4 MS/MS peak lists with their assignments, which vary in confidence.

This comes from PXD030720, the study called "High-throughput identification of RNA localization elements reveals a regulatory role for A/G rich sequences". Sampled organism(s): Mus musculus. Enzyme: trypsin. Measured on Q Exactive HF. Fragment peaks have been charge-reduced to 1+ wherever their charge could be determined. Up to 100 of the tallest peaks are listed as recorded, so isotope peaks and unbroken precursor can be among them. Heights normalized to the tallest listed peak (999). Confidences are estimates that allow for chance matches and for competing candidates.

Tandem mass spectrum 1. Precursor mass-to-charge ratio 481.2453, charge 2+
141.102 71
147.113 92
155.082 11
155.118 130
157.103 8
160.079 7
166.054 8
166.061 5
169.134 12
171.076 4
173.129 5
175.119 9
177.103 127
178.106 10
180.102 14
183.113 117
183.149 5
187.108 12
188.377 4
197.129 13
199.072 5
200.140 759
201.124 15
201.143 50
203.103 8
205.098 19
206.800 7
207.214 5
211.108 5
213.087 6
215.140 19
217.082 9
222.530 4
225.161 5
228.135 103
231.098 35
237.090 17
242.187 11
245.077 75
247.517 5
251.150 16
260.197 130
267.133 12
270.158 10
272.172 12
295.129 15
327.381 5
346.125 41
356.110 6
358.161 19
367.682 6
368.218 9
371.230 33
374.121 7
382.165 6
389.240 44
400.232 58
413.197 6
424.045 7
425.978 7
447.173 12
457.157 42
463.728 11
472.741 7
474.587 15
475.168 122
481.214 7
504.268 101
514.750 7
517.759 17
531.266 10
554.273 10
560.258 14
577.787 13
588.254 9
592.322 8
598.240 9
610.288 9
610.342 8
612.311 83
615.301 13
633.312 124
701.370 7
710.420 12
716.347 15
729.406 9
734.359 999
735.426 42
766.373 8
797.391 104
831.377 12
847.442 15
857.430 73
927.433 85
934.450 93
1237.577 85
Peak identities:
y1	147.113
y3	389.240
y6	734.359
y6^2+	367.682
y7	847.442
b2	228.135
y3-H2O	371.230
y6-H2O	716.347
b2-NH3	211.108
a2	200.140
internal-ES-H2O	199.072
internal-ES	217.082
internal-ESE	346.125
a2 isotope	201.143
Peptide candidates:
  NLESELEK (low, 40%)
  NLESEIEK (low, 40%)
  NLESEELK (very low, 5%)

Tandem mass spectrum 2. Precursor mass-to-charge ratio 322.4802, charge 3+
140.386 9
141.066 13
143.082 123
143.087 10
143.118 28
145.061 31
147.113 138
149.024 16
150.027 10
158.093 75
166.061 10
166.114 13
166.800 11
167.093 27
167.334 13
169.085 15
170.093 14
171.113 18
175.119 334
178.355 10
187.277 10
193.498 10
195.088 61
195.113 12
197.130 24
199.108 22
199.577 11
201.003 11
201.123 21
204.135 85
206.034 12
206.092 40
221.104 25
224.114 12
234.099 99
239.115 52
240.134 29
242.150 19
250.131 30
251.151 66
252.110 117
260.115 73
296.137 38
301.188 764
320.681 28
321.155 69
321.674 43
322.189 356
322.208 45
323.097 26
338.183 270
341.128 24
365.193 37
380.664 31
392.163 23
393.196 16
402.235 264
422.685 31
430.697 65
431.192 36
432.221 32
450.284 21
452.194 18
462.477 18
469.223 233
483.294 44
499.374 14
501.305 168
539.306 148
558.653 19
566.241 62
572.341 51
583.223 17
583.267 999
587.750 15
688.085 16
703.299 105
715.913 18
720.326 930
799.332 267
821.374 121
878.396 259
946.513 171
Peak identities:
y1	175.119
y2	338.183
y3	469.223
y4	583.267
y5	720.326
y6	821.374
y7	878.396
b2	145.061
y1-NH3	158.093
y3-NH3	452.194
y4-NH3	566.241
y5-NH3	703.299
y7-H2O^2+	430.697
y7-NH3^2+	431.192
internal-TH-H2O	221.104
internal-HN-CO	224.114
internal-TH	239.115
internal-HN	252.110
internal-GTH	296.137
Peptide candidates:
  SGTHNMYR (very high, 99%)
Calculated monoisotopic mass: 964.4185 Da
Error: +0.3 ppm
Source protein: Large ribosomal subunit protein eL20 (Rpl18a, P62717)
Location: 88-95

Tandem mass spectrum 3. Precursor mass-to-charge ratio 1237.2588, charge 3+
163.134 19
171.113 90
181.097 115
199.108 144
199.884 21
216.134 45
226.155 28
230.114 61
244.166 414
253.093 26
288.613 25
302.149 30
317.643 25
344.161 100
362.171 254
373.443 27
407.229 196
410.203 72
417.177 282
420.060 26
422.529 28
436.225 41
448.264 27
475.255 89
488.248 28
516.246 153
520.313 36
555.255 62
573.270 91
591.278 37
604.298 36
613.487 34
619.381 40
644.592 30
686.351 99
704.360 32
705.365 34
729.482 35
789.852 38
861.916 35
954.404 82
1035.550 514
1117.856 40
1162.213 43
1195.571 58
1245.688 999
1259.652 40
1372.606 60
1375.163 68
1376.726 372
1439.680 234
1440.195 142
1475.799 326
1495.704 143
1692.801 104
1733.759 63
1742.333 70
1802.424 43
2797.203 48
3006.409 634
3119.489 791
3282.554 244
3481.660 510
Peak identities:
y2	244.166
y3	407.229
y4	520.313
y5	619.381
y9	1035.550
y11	1245.688
y12	1376.726
y13	1475.799
y26	3006.409
y27	3119.489
y28	3282.554
b3	230.114
b6	591.278
b7	704.360
y2-H2O	226.155
b5-H2O	410.203
b6-H2O	573.270
b7-H2O	686.351
internal-TP-CO	171.113
internal-TP-H2O	181.097
internal-TP	199.108
internal-HD	253.093
internal-PGF	302.149
internal-PTY-H2O	344.161
internal-PTY	362.171
internal-PGFD	417.177
internal-PTYI	475.255
internal-PGFDV	516.246
internal-PTYIE	604.298
Peptide candidates:
  GATPTYIEEDDVDNYSIHDVVMPLPGFDVIYPK (high, 90%)
Calculated monoisotopic mass: 3708.7545 Da
Error: +0.0 ppm
Source protein: Pseudouridylate synthase 7 homolog (Pus7, Q91VU7)
Location: 507-539

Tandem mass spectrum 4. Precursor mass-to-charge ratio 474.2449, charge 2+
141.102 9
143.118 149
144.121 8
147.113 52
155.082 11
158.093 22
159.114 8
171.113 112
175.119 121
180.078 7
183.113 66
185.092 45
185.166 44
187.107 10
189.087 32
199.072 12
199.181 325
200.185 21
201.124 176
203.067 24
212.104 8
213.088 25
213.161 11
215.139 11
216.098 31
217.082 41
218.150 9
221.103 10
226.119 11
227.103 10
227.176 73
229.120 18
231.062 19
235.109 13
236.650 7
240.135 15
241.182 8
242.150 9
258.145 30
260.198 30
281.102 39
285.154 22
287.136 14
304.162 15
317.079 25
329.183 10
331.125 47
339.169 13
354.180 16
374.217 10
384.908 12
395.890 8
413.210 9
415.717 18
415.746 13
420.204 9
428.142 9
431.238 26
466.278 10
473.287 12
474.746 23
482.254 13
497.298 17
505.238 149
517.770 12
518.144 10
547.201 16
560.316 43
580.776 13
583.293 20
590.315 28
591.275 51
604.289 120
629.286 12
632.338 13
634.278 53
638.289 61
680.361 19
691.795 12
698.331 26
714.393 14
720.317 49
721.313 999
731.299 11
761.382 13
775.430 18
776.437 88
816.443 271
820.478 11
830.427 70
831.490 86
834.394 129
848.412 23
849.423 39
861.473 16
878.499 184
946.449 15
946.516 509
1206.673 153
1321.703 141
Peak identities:
y1	175.119
y2	304.162
y4	505.238
y5	634.278
y6	721.313
y7	834.394
b2	227.176
y1-NH3	158.093
y2-NH3	287.136
a2	199.181
internal-ESN	331.125
a2 isotope	200.185
Peptide candidates:
  LLSESNER (low, 45%)
  ILSESNER (low, 45%)
These differ only by I and L, which have the same mass.